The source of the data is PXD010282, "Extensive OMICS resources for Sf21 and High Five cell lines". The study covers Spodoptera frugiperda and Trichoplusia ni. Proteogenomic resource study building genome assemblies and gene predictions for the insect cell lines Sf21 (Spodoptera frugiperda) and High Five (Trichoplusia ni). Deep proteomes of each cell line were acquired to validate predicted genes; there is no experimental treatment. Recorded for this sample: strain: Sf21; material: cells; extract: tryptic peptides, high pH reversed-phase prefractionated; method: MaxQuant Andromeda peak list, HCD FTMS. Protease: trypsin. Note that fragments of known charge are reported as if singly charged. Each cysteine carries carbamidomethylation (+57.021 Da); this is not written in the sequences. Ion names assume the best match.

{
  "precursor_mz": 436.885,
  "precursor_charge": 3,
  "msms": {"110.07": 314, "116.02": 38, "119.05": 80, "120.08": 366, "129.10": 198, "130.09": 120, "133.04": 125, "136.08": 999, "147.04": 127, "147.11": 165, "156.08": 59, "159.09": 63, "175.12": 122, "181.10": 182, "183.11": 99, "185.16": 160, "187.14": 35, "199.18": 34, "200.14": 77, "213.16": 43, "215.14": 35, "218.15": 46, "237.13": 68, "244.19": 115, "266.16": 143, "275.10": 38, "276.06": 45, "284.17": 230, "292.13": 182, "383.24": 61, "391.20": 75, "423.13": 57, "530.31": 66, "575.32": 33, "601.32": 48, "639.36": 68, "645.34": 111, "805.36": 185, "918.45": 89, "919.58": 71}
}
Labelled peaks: {"136.08": "imm. Y", "120.08": "imm. F", "110.07": "imm. H", "284.17": "y2", "129.10": "y1-H2O", "805.36": "y6", "292.13": "b2", "147.11": "y1", "185.16": "internal VL-CO", "266.16": "y2-H2O", "133.04": "imm. C(cam)", "130.09": "y1-NH3", "645.34": "y5", "918.45": "y7", "391.20": "b3", "237.13": "internal VH", "530.31": "y4", "383.24": "y3", "423.13": "internal CDF", "276.06": "internal CD", "213.16": "internal VL", "275.10": "b2-NH3"}
Assignment: YQVLCDFVHK (prob. 99%)
Elemental formula: C60H89N15O16S | Calculated monoisotopic mass: 1307.6332 Da | Matched intensity: 74% | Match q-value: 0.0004 | Neutral mass: 1307.633 Da